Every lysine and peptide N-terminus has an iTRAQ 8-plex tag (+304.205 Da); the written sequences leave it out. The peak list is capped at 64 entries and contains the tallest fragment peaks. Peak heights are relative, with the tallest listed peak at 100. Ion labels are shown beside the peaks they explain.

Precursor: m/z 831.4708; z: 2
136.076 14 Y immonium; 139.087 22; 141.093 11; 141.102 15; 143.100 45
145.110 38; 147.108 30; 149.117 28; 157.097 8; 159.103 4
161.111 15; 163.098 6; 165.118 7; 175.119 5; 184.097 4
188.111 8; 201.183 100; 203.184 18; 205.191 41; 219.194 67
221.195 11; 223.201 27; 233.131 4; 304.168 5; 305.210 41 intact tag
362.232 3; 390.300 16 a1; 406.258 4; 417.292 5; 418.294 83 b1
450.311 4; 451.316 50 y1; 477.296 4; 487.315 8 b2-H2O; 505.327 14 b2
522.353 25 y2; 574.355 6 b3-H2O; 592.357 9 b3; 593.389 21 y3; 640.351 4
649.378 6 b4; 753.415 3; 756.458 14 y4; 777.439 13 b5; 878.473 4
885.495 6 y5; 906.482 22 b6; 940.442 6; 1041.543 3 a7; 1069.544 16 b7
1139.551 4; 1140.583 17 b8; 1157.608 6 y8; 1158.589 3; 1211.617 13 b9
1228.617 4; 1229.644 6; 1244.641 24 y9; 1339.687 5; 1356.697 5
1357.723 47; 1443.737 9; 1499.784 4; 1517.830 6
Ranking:
#1 ISSGQEYAAK - 99%
Modifications: only the fixed ones
Chemical formula: C59[13C]14H120N18[15N]2O23
Theoretical neutral mass: 1660.9246 Da
Mass error: +1.5 ppm
Explained intensity: 40%
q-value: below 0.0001
Observed mass: 1660.927 Da

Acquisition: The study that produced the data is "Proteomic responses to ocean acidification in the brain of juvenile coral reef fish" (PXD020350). Organism(s): Acanthochromis polyacanthus. Sample details: material: whole brain; time: juvenile, 5 weeks old; extract: protein, tryptic peptides, SCX fractionated; mixed channels: control and elevated CO2 (short-term, long-term, inter-generational) for sensitive and tolerant parental phenotypes. Digestion: trypsin. Instrument | Q Exactive HF.